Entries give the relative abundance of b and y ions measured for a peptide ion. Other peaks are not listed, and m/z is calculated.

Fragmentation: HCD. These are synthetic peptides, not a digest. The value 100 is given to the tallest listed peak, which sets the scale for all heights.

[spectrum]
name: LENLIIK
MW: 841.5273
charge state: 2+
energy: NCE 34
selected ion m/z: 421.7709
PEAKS
{147.113, 48%} y1
{243.134, 29%} b2
{260.197, 71%} y2
{357.177, 100%} b3
{373.281, 24%} y3
{470.261, 32%} b4
{486.365, 12%} y4
{583.345, 2%} b5
{600.408, 38%} y5
{729.451, 46%} y6

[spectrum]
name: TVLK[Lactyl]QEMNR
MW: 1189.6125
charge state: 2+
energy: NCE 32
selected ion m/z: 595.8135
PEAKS
{175.119, 65%} y1
{201.123, 93%} b2
{289.162, 9%} y2
{314.207, 32%} b3
{420.202, 17%} y3
{439.213, 16%} y6²⁺
{495.755, 24%} y7²⁺
{514.324, 2%} b4
{545.290, 4%} y8²⁺
{549.245, 31%} y4
{642.382, 1%} b5
{677.304, 99%} y5
{771.425, 2%} b6
{877.420, 59%} y6
{990.504, 100%} y7
{1016.508, 1%} b8
{1089.572, 1%} y8

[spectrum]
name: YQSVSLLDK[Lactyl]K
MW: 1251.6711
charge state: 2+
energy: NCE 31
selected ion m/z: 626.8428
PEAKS
{147.113, 18%} y1
{292.129, 81%} b2
{347.229, 81%} y2
{379.161, 16%} b3
{388.232, 1%} y6²⁺
{462.256, 41%} y3
{545.311, 3%} y9²⁺
{565.262, 5%} b5
{575.340, 30%} y4
{678.346, 3%} b6
{688.424, 17%} y5
{775.456, 60%} y6
{874.524, 25%} y7
{906.457, 3%} b8
{961.556, 100%} y8
{1089.615, 4%} y9

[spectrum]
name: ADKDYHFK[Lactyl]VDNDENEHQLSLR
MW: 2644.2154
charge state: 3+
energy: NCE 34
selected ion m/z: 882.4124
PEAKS
{175.119, 81%} y1
{187.071, 13%} b2
{288.203, 21%} y2
{315.166, 22%} b3
{375.235, 40%} y3
{377.222, 28%} y6²⁺
{430.193, 45%} b4
{441.743, 11%} y7²⁺
{488.319, 64%} y4
{593.257, 18%} b5
{616.378, 100%} y5
{646.301, 15%} b10²⁺
{677.821, 16%} y11²⁺
{703.323, 18%} b11²⁺
{730.315, 59%} b6
{735.334, 12%} y12²⁺
{753.437, 72%} y6
{877.384, 51%} b7
{884.927, 22%} y14²⁺
{958.461, 33%} y15²⁺
{996.522, 36%} y8
{1026.990, 25%} y16²⁺
{1077.500, 20%} b8
{1125.565, 28%} y9
{1176.568, 13%} b9
{1240.592, 14%} y10
{1291.595, 14%} b10
{1469.661, 33%} y12

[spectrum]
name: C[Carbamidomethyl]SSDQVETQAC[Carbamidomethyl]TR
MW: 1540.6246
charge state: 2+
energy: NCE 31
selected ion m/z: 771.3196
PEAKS
{175.119, 100%} y1
{248.070, 23%} b2
{276.167, 9%} y2
{335.102, 9%} b3
{436.197, 15%} y3
{450.129, 13%} b4
{507.234, 13%} y4
{578.188, 5%} b5
{604.272, 15%} y10²⁺
{635.293, 18%} y5
{691.304, 3%} y12²⁺
{736.341, 71%} y6
{865.383, 36%} y7
{964.452, 14%} y8
{1092.510, 6%} y9
{1106.442, 2%} b10
{1207.537, 4%} y10
{1294.569, 5%} y11

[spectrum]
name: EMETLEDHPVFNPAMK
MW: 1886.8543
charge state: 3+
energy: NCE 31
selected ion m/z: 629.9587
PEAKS
{147.113, 100%} y1
{261.090, 12%} b2
{278.153, 52%} y2
{349.190, 4%} y3
{390.133, 3%} b3
{446.243, 13%} y4
{452.241, 20%} y8²⁺
{491.181, 1%} b4
{520.771, 15%} y9²⁺
{560.286, 25%} y5
{578.284, 28%} y10²⁺
{642.806, 42%} y11²⁺
{699.348, 21%} y12²⁺
{707.354, 14%} y6
{749.872, 17%} y13²⁺
{806.423, 28%} y7
{814.393, 21%} y14²⁺
{879.913, 9%} y15²⁺
{903.476, 61%} y8
{1040.535, 3%} y9
{1155.562, 1%} y10

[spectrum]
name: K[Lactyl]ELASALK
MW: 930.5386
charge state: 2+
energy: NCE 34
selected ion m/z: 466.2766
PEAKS
{147.113, 62%} y1
{260.197, 32%} y2
{330.166, 49%} b2
{331.234, 18%} y3
{418.266, 39%} y4
{443.250, 22%} b3
{489.303, 46%} y5
{514.287, 5%} b4
{601.319, 5%} b5
{602.387, 100%} y6
{672.356, 2%} b6
{731.430, 57%} y7
{785.440, 1%} b7

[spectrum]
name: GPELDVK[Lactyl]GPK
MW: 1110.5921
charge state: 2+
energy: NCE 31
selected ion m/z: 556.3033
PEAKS
{147.113, 5%} y1
{155.081, 8%} b2
{244.166, 100%} y2
{284.124, 4%} b3
{301.187, 3%} y3
{358.203, 1%} y6²⁺
{397.208, 1%} b4
{406.213, 1%} b7²⁺
{501.303, 2%} y4
{512.235, 1%} b5
{527.793, 1%} y9²⁺
{600.372, 2%} y5
{611.304, 1%} b6
{715.398, 5%} y6
{828.483, 6%} y7
{957.525, 3%} y8